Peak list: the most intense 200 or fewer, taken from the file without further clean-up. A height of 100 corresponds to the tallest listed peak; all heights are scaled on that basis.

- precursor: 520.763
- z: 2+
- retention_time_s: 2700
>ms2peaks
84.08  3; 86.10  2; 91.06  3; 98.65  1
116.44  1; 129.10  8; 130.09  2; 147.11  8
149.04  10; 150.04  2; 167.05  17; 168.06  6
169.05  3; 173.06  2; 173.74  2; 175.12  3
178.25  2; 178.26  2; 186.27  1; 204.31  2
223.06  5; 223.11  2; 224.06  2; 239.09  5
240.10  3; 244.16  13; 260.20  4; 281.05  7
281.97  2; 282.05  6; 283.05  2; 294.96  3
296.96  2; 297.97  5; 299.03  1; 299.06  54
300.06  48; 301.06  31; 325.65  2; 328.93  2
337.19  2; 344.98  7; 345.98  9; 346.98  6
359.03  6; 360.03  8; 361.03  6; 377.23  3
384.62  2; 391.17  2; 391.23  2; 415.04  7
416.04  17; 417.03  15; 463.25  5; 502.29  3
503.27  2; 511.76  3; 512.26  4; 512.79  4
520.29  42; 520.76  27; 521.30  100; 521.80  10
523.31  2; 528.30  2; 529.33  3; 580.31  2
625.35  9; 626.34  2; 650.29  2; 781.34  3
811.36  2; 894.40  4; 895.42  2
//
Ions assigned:
y1	147.11
y2	260.20
y3	391.23
y4	528.30
y5	625.35
y6^2	377.23
y8^2	463.25
b2	173.06
b6	650.29
b6^2	325.65
b7	781.34
b7^2	391.17
b8	894.40
y1-18	129.10
y1-17	130.09
parent-18^2	511.76
parent^2	520.76
immonium K-17	84.08
immonium L/I	86.10
parent-18^2 iso1	512.26
Best hit: N(+0.98)GDKPHMLK
Probability correct: 0.99
PTMs: deamidation on N1
Bonds covered: 8 of 8
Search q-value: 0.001
Measured neutral mass: 1039.511 Da
Residues whose order the peaks leave open: none

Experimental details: Digestion of the proteins employed trypsin. Dissociation method: HCD.